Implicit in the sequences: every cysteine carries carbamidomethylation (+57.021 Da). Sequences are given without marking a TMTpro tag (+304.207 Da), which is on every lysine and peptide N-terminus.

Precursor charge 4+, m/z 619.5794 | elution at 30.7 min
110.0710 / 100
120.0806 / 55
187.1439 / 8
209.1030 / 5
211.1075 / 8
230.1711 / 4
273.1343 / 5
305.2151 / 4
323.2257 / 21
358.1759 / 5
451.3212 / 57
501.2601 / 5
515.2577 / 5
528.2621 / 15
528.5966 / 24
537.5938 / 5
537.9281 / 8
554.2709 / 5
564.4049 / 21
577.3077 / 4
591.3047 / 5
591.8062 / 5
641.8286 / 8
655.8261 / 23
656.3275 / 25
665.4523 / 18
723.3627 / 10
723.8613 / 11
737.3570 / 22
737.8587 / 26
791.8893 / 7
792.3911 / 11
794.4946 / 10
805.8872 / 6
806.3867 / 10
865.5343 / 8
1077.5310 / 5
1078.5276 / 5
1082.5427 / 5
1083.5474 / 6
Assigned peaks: 110.0710 = immonium H; 120.0806 = immonium F; 209.1030 = int(HA); 305.2151 = whole tag; 451.3212 = y(1); 515.2577 = y(15)^4; 537.5938 = b(11)^3; 537.9281 = b(11)^3 M+1; 564.4049 = y(2); 591.3047 = b(8)^2; 591.8062 = b(8)^2 M+1; 655.8261 = b(9)^2; 656.3275 = b(9)^2 M+1; 665.4523 = y(3); 737.3570 = b(10)^2; 737.8587 = b(10)^2 M+1; 794.4946 = y(4); 805.8872 = b(11)^2; 806.3867 = b(11)^2 M+1; 865.5343 = y(5)
Ranked matches:
* LN[Ammonia-loss]FSHGTHEYHAETIK | likely

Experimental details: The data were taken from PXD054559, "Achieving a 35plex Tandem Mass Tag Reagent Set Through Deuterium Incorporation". Biological source: Homo sapiens. Sample conditions: material: cells. Digest: trypsin. Precursor fragmentation: HCD.